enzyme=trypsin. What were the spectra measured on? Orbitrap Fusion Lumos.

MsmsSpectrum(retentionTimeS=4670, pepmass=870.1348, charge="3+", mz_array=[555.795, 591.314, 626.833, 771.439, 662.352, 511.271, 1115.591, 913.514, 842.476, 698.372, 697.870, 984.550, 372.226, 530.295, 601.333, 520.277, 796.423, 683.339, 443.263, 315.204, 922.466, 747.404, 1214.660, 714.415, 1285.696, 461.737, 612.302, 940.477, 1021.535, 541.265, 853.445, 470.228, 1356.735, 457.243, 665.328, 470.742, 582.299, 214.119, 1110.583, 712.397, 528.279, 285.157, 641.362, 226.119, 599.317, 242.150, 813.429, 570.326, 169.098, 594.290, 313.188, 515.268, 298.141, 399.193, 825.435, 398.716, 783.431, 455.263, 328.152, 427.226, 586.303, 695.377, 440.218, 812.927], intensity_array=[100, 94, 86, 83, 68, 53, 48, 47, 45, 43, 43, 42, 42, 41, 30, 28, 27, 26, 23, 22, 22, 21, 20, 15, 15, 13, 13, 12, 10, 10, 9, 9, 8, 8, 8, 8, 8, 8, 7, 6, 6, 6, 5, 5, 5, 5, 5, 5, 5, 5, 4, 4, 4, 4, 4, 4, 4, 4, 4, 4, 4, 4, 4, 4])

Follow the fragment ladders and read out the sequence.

The precursor, m/z 870.1348 with charge state 3+, has neutral mass 2607.383 Da.

Stepping through the y ions from the C-terminus, beginning from water plus a proton (19.018):
y? 315.204: +296.186 = a stretch that the mass alone does not identify
y? 372.226: +57.022 = G
y? 443.263: +71.037 = A
y? 530.295: +87.032 = S
y? 601.333: +71.038 = A
y? 714.415: +113.082 = L/I
y? 771.439: +57.024 = G
y? 842.476: +71.037 = A
y? 913.514: +71.038 = A
y? 984.550: +71.036 = A
y? 1115.591: +131.041 = M
y? 1214.660: +99.069 = V
y? 1285.696: +71.036 = A
y? 1356.735: +71.039 = A
Remaining mass between the last y ion and MH+: 1251.65 = a stretch that the mass alone does not identify

In the b series, reading runs from the N-terminus and begins at a proton (1.007):
b? 328.152: +327.145 = a stretch that the mass alone does not identify
b? 399.193: +71.041 = A
b? 470.228: +71.035 = A
b? 541.265: +71.037 = A
b? 612.302: +71.037 = A
b? 683.339: +71.037 = A
b? 796.423: +113.084 = L/I
b? 853.445: +57.022 = G
b? 940.477: +87.032 = S
b? 1110.583: +170.106 = a gap, perhaps A + V, or G + L/I

b 1110.583 plus y 1356.735 differs from the neutral mass plus two protons by 142.08 = maybe A + A

So far the sequence reads [gap 327.145]AAAAALGS[gap 170.106][gap 142.08]AAVMAAAGLASAG[gap 296.186], with masses in place of the unread parts. Any L could be I.

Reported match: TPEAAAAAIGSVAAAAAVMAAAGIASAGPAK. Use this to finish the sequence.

- TPE: calculated 327.143, observed 327.145
- VA: calculated 170.106, observed 170.106
- AA: calculated 142.074, observed 142.08
- PAK: calculated 296.185, observed 296.186
The whole peptide comes to 2607.369 Da, against 2607.383 measured.

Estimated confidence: 98%
Interpreted peaks:
- 169.098: internal-PA
- 214.119: internal-AAA
- 226.119: internal-AGP
- 242.150: internal-AIG
- 285.157: internal-AAAA
- 298.141: internal-PEA
- 313.188: internal-AAIG
- 315.204: y3
- 328.152: b3
- 372.226: y4
- 399.193: b4
- 440.218: internal-PEAAA
- 443.263: y5
- 470.228: b5
- 530.295: y6
- 541.265: b6
- 594.290: b7-H2O
- 599.317: y14-NH3²⁺
- 601.333: y7
- 612.302: b7
- 665.328: b8-H2O
- 683.339: b8
- 714.415: y8
- 771.439: y9
- 796.423: b9
- 842.476: y10
- 853.445: b10
- 913.514: y11
- 922.466: b11-H2O
- 940.477: b11
- 984.550: y12
- 1021.535: b12-H2O
- 1110.583: b13
- 1115.591: y13
- 1214.660: y14
- 1285.696: y15
- 1356.735: y16